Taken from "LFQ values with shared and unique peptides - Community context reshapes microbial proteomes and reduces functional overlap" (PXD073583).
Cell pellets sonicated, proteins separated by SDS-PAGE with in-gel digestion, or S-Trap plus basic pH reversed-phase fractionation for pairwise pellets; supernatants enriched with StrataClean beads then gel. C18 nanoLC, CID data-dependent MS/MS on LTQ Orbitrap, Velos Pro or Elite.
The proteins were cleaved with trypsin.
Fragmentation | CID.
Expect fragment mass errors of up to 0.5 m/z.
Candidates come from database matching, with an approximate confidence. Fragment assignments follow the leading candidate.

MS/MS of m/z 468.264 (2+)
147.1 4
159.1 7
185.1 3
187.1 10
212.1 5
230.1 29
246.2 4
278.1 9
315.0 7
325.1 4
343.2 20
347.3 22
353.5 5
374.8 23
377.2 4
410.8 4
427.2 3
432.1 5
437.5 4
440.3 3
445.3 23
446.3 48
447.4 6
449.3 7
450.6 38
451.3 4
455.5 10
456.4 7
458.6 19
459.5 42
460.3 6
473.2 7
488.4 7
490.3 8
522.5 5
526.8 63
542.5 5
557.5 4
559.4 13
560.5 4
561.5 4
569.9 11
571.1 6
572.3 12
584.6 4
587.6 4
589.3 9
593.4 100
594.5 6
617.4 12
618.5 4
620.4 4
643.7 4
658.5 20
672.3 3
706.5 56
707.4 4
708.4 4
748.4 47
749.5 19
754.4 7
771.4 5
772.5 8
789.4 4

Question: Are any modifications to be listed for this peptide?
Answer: The answer is no.

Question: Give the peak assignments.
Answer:
147.1 → y(1)
246.2 → y(2)
347.3 → y(3)
446.3 → y(4)
593.4 → y(5)
706.5 → y(6)
410.8 → y(7)++
230.1 → b(2)
343.2 → b(3)
490.3 → b(4)
589.3 → b(5)
789.4 → b(7)
212.1 → b(2)-H2O
325.1 → b(3)-H2O
473.2 → b(4)-NH3
572.3 → b(5)-NH3
672.3 → b(6)-H2O
771.4 → b(7)-H2O
772.5 → b(7)-NH3
459.5 → prec-H2O++
447.4 → y(4) 13C
594.5 → y(5) 13C
707.4 → y(6) 13C

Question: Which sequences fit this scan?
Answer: {"DNLFVTVK": "99%"}

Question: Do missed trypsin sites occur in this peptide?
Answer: Count: 0.

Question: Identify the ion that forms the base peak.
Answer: The peak at m/z 593.4 is assigned to y(5), which represents the last 5 residues (FVTVK), charge 1+.

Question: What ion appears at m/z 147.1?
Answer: The peak at m/z 147.1 is assigned to y(1), which represents the last residue (K), charge 1+.

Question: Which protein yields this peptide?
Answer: Condensation domain-containing protein (SAMN02745229_02180, A0A1M5ZDZ8, Butyrivibrio fibrisolvens), residues 236 to 243.